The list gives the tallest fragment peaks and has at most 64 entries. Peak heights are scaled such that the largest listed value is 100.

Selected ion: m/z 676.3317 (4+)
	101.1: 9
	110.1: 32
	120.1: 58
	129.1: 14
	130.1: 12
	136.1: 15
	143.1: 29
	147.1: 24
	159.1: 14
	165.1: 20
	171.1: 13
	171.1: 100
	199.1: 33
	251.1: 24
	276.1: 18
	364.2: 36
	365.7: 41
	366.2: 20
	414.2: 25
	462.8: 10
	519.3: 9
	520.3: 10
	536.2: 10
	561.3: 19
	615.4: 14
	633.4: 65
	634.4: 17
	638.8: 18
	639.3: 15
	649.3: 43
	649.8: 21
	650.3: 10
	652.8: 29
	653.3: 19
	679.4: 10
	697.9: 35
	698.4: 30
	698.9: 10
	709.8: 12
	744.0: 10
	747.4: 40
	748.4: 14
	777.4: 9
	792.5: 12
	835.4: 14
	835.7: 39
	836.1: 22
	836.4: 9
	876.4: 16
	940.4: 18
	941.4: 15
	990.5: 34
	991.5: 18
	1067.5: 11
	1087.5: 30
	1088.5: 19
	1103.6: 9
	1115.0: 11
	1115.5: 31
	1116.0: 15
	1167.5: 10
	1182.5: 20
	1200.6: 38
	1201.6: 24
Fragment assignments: none
Proposed sequence: unidentified
Precursor neutral mass: 2701.298 Da

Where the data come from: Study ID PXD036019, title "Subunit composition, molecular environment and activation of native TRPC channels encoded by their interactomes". Species listed for the study: Mus musculus and Rattus norvegicus. Sample conditions: material: brain plasma membrane-enriched fraction; genotype: TRPC1 knockout; treatment: affinity purification with anti-TRPC1 antibodies (1A+1B); extract: solubilised in ComplexioLyte CL-91. The digest was prepared with trypsin. Fragment masses are of low resolution, good to about 0.5 m/z.